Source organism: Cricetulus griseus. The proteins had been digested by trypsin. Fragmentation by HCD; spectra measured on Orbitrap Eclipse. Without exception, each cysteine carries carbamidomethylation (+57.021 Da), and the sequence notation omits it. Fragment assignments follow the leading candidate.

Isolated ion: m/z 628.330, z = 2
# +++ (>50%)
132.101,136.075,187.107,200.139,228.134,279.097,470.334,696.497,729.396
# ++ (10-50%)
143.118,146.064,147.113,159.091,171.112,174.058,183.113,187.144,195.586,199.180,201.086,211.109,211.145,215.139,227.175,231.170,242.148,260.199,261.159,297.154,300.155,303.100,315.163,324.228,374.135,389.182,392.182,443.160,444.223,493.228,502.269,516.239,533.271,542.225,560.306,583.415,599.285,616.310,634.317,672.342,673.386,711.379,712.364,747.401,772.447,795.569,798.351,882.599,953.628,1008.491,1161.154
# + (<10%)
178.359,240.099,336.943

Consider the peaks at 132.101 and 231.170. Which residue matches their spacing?
Between the peaks lies a gap of 99.069, matching valine (V), for which the residue mass is 99.068.

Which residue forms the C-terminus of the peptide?
Leucine or isoleucine (L/I).

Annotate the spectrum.
y1 132.10 | y2 231.17 | b2 228.13 | b3 315.16 | b5 533.27 | b6 634.32 | b7 747.40 | b2-NH3 211.11 | b3-H2O 297.15 | b4-H2O 444.22 | b5-NH3 516.24 | b6-H2O 616.31 | b7-H2O 729.40 | a2 200.14 | int IYD 392.18 | int TIYD 493.23 | immonium Y 136.08

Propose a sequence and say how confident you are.
NLSFATIYDVL
Certainty: almost certain, 99%
Next best: none

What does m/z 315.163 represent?
The signal at m/z 315.163 is annotated b3: the first 3 residues (NLS), charge 1+.